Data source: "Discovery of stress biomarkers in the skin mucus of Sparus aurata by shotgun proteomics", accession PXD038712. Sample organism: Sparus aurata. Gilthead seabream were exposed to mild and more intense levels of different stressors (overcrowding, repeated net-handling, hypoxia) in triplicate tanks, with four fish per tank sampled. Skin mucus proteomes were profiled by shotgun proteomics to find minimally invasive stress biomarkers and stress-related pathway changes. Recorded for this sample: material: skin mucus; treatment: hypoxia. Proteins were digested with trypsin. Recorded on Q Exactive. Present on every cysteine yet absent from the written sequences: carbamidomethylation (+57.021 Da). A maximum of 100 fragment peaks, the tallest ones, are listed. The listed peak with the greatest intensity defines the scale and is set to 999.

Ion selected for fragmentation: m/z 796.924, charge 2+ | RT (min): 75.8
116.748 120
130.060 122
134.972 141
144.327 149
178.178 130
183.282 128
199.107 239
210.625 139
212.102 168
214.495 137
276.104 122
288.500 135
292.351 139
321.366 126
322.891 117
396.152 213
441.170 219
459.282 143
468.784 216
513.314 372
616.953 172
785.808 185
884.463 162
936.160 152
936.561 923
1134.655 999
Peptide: EGTGNPTPVLNPLAGR
Assignment confidence: 0.60
Could also be: none of these (prob. 0.40)
Observed mass: 1591.833 Da
Ions assigned: 199.107 is PT internal, 212.102 is NP internal, 441.170 is b5-H2O, 468.784 is y9^2, 513.314 is y5, 936.561 is y9, 1134.655 is y11